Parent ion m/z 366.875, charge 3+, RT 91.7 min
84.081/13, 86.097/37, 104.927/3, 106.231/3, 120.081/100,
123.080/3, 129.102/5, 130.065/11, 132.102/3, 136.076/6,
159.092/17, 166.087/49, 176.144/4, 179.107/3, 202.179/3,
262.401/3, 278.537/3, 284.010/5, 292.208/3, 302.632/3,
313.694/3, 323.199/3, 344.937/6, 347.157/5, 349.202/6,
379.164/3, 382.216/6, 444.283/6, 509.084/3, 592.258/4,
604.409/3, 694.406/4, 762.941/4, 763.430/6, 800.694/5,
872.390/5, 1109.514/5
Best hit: KPHTLWVAF
Confidence in the match: 80%
Could also be: anything else - 20%
Neutral mass: 1097.603 Da
Explained peaks:
166.087: y1
763.430: b6
382.216: b6 2+
84.081: K-NH3 immonium
86.097: L/I immonium
120.081: F immonium
159.092: W immonium

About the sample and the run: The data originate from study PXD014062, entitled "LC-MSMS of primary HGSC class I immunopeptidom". Sample: Homo sapiens. Measurement was carried out with no protease digestion. The mass spectrometer used for acquisition was Q Exactive HF.